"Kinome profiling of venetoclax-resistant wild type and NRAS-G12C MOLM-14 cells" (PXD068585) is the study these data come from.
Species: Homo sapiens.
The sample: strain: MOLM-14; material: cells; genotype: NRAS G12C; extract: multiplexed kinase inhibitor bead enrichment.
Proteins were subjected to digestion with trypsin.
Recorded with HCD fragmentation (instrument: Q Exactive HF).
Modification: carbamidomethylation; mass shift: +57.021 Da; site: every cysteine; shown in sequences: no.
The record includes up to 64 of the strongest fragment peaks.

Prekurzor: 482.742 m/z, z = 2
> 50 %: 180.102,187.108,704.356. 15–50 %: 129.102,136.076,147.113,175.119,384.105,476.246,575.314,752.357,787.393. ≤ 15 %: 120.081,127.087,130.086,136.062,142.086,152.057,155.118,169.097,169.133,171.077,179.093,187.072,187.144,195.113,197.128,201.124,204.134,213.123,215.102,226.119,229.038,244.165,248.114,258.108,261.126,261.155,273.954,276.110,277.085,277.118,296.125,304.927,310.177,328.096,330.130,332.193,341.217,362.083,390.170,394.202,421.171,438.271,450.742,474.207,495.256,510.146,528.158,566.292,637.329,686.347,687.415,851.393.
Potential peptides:
1. IM(+15.99)EVTAER, high
PTMs: oxidation on M2 | Elemental formula: C39H69N11O15S | Monoisotopic mass: 963.4695 Da | Intensity explained: 26% | Bonds covered: 5 of 7 | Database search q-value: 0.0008 | Order not fixed by the main ion series: T5-E7
Peaks accounted for: y1 (175.119); b2-CH4SO (197.128); b2 (261.126); b3 (390.170); precursor-CH4SO²⁺ (450.742); y4 (476.246); y5 (575.314); y6-H2O (686.347); y6 (704.356); y7-CH4SO (787.393); y7 (851.393)
Probably mixed in: DVDAAYANK, charge 2, m/z 483.73; its peaks: y1 (147.113); b2 (215.102); y2 (261.155); b3 (330.130); y3 (332.193); y4 (495.256); y5 (566.292); y6 (637.329); y7 (752.357)